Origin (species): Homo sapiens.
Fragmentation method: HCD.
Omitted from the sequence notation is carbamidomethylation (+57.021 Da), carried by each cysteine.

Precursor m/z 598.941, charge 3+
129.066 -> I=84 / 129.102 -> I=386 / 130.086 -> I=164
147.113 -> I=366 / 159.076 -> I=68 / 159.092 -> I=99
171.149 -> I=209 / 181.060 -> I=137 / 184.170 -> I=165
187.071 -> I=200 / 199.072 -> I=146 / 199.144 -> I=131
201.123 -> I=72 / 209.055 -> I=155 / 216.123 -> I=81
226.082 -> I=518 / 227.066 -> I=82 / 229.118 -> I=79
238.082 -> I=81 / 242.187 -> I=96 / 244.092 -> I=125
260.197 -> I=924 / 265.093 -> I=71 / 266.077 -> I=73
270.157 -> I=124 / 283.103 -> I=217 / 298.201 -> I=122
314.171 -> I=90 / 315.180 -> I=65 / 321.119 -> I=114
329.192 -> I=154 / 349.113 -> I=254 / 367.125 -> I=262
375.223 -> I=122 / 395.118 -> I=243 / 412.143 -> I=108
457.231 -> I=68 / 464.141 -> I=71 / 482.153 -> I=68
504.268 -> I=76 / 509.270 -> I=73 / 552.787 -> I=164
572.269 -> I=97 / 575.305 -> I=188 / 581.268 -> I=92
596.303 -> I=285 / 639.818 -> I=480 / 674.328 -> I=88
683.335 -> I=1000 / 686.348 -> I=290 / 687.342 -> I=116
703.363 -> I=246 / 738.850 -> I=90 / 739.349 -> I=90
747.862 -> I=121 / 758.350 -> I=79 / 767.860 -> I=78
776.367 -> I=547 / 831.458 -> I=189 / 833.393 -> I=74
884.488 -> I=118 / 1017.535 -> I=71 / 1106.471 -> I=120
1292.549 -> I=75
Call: ENGESSSSWKKQAEDI
Probability: 0.99
Modified residues: none; Formula: C74H115N21O31; Bond coverage: 10 of 15; Species: Homo sapiens
Peak assignments:
129.066 -> I=84 "n/a" / 129.102 -> I=386 "n/a" / 130.086 -> I=164 "n/a"
147.113 -> I=366 "n/a" / 159.076 -> I=68 "internal GE-CO" / 159.092 -> I=99 "Imm-W"
171.149 -> I=209 "n/a" / 181.060 -> I=137 "n/a" / 184.170 -> I=165 "n/a"
187.071 -> I=200 "internal GE" / 199.072 -> I=146 "n/a" / 199.144 -> I=131 "n/a"
201.123 -> I=72 "n/a" / 209.055 -> I=155 "n/a" / 216.123 -> I=81 "n/a"
226.082 -> I=518 "b2-H2O" / 227.066 -> I=82 "b2-NH3" / 229.118 -> I=79 "y2-H2O"
238.082 -> I=81 "n/a" / 242.187 -> I=96 "n/a" / 244.092 -> I=125 "b2"
260.197 -> I=924 "n/a" / 265.093 -> I=71 "n/a" / 266.077 -> I=73 "n/a"
270.157 -> I=124 "n/a" / 283.103 -> I=217 "b3-H2O" / 298.201 -> I=122 "n/a"
314.171 -> I=90 "n/a" / 315.180 -> I=65 "internal WK" / 321.119 -> I=114 "n/a"
329.192 -> I=154 "n/a" / 349.113 -> I=254 "n/a" / 367.125 -> I=262 "n/a"
375.223 -> I=122 "n/a" / 395.118 -> I=243 "n/a" / 412.143 -> I=108 "b4-H2O"
457.231 -> I=68 "n/a" / 464.141 -> I=71 "n/a" / 482.153 -> I=68 "n/a"
504.268 -> I=76 "n/a" / 509.270 -> I=73 "y8²⁺" / 552.787 -> I=164 "y9²⁺"
572.269 -> I=97 "n/a" / 575.305 -> I=188 "n/a" / 581.268 -> I=92 "n/a"
596.303 -> I=285 "y10²⁺" / 639.818 -> I=480 "y11²⁺" / 674.328 -> I=88 "y12-H2O²⁺"
683.335 -> I=1000 "y12²⁺" / 686.348 -> I=290 "n/a" / 687.342 -> I=116 "n/a"
703.363 -> I=246 "y6" / 738.850 -> I=90 "y13-H2O²⁺" / 739.349 -> I=90 "y13-NH3²⁺"
747.862 -> I=121 "y13²⁺" / 758.350 -> I=79 "n/a" / 767.860 -> I=78 "y14-NH3²⁺"
776.367 -> I=547 "y14²⁺" / 831.458 -> I=189 "y7" / 833.393 -> I=74 "y15²⁺"
884.488 -> I=118 "n/a" / 1017.535 -> I=71 "y8" / 1106.471 -> I=120 "n/a"
1292.549 -> I=75 "n/a"